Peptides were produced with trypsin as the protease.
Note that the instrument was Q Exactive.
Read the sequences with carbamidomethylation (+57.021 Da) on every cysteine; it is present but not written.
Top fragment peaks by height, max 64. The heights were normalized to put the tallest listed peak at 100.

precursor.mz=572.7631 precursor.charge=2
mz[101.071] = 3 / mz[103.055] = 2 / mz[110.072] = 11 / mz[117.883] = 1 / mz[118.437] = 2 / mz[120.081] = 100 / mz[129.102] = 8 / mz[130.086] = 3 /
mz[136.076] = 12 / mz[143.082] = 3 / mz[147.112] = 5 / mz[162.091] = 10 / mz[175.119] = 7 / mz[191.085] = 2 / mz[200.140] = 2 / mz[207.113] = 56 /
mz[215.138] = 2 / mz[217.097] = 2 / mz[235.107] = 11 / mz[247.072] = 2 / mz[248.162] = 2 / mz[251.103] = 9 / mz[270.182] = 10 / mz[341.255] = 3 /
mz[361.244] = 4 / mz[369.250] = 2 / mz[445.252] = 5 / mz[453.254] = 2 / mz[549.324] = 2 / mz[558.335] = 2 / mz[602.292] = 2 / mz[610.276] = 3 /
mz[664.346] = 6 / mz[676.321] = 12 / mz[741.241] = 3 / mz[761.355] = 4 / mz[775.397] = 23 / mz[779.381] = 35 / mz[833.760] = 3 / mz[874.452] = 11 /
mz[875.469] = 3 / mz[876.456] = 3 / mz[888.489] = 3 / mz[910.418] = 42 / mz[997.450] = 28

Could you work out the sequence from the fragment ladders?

With m/z 572.7631 and charge 2+, the precursor has a neutral mass of 1143.512 Da.

Reading from the C-terminal end, the y series starts at water plus a proton (19.018):
y1 147.112: +128.094 = K
y3 361.244: +214.132 = a gap that may be L/I + T (this step gives no order)
y5 549.324: +188.080 = a gap that may be G + M, or S + T (this step gives no order)
y6 664.346: +115.022 = D
y7 779.381: +115.035 = D
y8 910.418: +131.037 = M
y9 997.450: +87.032 = S
From the end of the y ladder to the whole peptide (MH+): 147.07 = F

Together the steps give FSMDD(188.080 Da)(214.132 Da)K, with each open stretch written as its mass.

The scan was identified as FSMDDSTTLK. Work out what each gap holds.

Gap 188.080 -> ST (188.080)
Gap 214.132 -> TL (214.132)
The whole peptide comes to 1143.512 Da, against 1143.512 measured.

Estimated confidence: 99%
Peak annotations: 120.081: imm(F); 129.102: y1-H2O; 130.086: y1-NH3; 147.112: y1; 207.113: a2; 215.138: int TL; 217.097: b2-H2O; 235.107: b2; 247.072: int MD; 361.244: y3; 549.324: y5; 664.346: y6; 779.381: y7; 910.418: y8; 997.450: y9